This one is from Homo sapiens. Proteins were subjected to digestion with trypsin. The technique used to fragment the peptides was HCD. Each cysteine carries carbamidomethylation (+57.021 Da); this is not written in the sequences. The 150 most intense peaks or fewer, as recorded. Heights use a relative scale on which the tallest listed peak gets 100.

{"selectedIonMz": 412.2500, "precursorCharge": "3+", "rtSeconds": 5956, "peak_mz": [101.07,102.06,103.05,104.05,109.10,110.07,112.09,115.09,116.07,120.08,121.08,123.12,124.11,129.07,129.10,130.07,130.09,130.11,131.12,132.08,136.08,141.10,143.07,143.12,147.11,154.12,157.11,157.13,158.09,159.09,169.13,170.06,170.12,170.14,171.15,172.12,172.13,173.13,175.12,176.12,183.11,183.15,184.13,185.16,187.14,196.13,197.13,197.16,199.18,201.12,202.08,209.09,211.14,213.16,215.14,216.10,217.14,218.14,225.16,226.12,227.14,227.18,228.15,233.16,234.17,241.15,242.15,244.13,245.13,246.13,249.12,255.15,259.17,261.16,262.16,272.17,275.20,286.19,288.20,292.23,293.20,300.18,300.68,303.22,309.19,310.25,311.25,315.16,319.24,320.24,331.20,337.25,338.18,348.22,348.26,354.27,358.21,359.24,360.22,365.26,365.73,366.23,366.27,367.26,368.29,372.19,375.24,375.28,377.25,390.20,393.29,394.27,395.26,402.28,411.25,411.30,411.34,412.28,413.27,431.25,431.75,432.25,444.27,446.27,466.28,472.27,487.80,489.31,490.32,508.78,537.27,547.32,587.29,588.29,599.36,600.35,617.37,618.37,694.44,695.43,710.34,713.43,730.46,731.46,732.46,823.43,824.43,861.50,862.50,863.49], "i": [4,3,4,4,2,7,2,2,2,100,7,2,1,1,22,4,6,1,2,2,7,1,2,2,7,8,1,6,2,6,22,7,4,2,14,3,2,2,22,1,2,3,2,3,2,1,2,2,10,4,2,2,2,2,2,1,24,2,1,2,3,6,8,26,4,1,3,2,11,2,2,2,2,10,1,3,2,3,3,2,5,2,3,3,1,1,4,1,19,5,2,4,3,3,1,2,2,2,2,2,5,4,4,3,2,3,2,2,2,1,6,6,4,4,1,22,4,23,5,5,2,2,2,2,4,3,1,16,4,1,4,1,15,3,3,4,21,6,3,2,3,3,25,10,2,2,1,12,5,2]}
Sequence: FLLMLQSVKR (99%)
Monoisotopic mass: 1233.7267 Da; Neutral mass: 1233.728 Da; Residues the ladder does not order: F1-L2
Matched peaks: imm(F) (120.08), a2 (233.16), y6 (730.46), int LM-CO (217.14), y1 (175.12), y5 (617.37), y4 (489.31), y7 (861.50), int LM (245.13), b2 (261.16), int LL-CO (199.18), y6 M+1 (731.46), imm(F) M+1 (121.08), y5 M+1 (618.37), int LL (227.18), y7++ (431.25), y7 M+1 (862.50), y6++ (365.73), a2 M+1 (234.17), y4 M+1 (490.32), y6++ M+1 (366.23), imm(M) (104.05), y3 (402.28), imm(Q) (101.07), y5-NH3++ (300.68), y2 (303.22), int LQ (242.15), y6-NH3 (713.43), y5-H2O (599.36), y2-NH3 (286.19), int LM-CO M+1 (218.14), y5-H2O++ (300.18), y1-NH3 (158.09), y7++ M+1 (431.75), int LLM (358.21), int LM M+1 (246.13), imm(R-NH3) (112.09), y6 M+2 (732.46), y1 M+1 (176.12), y8++ (487.80), y5++ (309.19), y1-H2O (157.11), int QS (216.10), b2 M+1 (262.16)